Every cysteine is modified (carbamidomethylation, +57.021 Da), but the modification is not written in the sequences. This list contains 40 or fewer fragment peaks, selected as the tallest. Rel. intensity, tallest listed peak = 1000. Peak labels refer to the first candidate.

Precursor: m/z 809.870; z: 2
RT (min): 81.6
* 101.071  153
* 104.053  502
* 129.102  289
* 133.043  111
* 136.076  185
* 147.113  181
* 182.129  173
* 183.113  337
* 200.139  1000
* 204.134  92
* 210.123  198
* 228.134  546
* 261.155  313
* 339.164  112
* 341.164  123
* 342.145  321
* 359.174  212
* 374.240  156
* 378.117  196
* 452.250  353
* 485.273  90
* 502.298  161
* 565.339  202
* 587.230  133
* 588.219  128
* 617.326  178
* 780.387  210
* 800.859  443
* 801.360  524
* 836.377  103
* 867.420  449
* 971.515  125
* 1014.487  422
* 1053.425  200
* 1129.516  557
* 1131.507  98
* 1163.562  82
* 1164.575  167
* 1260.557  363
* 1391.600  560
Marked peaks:
147.11,y1 +K
204.13,y2 +G
261.16,y3 +G
374.24,y4 +L
502.30,y5 +Q
617.33,y6 +D
780.39,y7 +Y
867.42,y8 +S
1014.49,y9 +F
1129.52,y10 +D
1260.56,y11 +M
1391.60,y12 +M
228.13,b2 +QV
359.17,b3 +M
129.10,y1-H2O
485.27,y5-NH3
210.12,b2-H2O
341.16,b3-H2O
342.15,b3-NH3
587.23,b5-H2O
588.22,b5-NH3
101.07,a1
200.14,a2
800.86,parent-H2O 2+
378.12,int. MMD
104.05,immonium M
136.08,immonium Y
801.36,parent-H2O 2+ 13C
Best candidate: QVMMDFSYDQLGGK
Estimated probability: 0.90
Chemical formula: C70H107N17O23S2; Matched intensity: 81%; Bond coverage: 12 of 13; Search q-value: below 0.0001; Protein's organism: Bacteroides intestinalis; Measured neutral mass: 1617.725 Da; Stretches of unproven order: Q1-V2

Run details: The digesting enzyme was trypsin. Tandem mass spectra were obtained on Orbitrap Exploris 480 by means of HCD fragmentation.